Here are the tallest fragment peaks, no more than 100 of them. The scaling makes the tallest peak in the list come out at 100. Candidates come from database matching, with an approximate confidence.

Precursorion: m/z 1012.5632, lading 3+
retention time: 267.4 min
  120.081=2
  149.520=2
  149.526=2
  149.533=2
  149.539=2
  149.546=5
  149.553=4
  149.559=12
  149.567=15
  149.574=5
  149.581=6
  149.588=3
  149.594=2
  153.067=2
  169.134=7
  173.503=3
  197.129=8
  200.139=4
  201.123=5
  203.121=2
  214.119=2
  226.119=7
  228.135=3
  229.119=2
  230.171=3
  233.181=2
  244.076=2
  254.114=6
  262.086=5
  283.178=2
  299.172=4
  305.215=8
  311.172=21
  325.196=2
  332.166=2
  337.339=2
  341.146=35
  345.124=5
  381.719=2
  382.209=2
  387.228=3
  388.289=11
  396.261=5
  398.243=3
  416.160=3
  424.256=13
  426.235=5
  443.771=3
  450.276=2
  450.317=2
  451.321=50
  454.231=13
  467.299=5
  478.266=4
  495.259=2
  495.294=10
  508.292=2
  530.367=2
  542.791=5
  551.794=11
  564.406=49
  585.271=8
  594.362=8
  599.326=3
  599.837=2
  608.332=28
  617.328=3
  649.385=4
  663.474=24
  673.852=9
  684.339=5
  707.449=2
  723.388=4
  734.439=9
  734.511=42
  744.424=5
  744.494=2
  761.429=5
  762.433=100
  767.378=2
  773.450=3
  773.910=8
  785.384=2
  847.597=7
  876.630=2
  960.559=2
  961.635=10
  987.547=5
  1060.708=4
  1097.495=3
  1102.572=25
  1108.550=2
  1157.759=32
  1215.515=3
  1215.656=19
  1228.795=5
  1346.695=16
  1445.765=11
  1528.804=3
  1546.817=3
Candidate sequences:
1. [Acetyl]-ASEK[TMTpro]PQDLMVTC[Carbamidomethyl]TAPVNIAVIK[TMTpro]: 0.99
Molecular formula: C121[13C]14H229N29[15N]4O40S2
Error: -0.5 ppm
Explained intensity: 79%
Backbone bonds with an ion: 16 of 21
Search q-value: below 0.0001
Marked peaks: int(PV-CO) at 169.134 | int(PV) at 197.129 | int(NI-CO) at 200.139 | int(VT) at 201.123 | int(VN) at 214.119 | int(PQ) at 226.119 | int(NI) at 228.135 | int(DL) at 229.119 | int(TC[Carbamidomethyl]-H2O) at 244.076 | int(TC[Carbamidomethyl]) at 262.086 | int(NIA) at 299.172 | cleaved tag at 305.215 | int(PVN) at 311.172 | int(MVT) at 332.166 | int(PQD) at 341.146 | b4^2 at 381.719 | int(APVN) at 382.209 | int(VNIA) at 398.243 | int(PVNI) at 424.256 | y1 at 451.321 | int(PQDL) at 454.231 | int(PVNIA) at 495.294 | int(K[TMTpro]P) at 530.367 | b7^2 at 551.794 | y2 at 564.406 | int(PQDLM) at 585.271 | int(PVNIAV) at 594.362 | b8-H2O^2 at 599.326 | b8^2 at 608.332 | int(SEK[TMTpro]) at 649.385 | y3 at 663.474 | b9^2 at 673.852 | int(PQDLMV) at 684.339 | b10^2 at 723.388 | a4 at 734.439 | y4 at 734.511 | b4-H2O at 744.424 | b4 at 762.433 | int(K[TMTpro]PQD) at 773.450 | b11^2 at 773.910 | y5 at 847.597 | y6 at 961.635 | b6 at 987.547 | y7 at 1060.708 | b7 at 1102.572 | y8 at 1157.759 | b8 at 1215.656 | y9 at 1228.795 | b9 at 1346.695 | b10 at 1445.765 | b11-H2O at 1528.804 | b11 at 1546.817

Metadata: Organism of origin: Mus musculus. Protease for the digest: trypsin. Note that the data were acquired on Orbitrap Fusion with HCD fragmentation.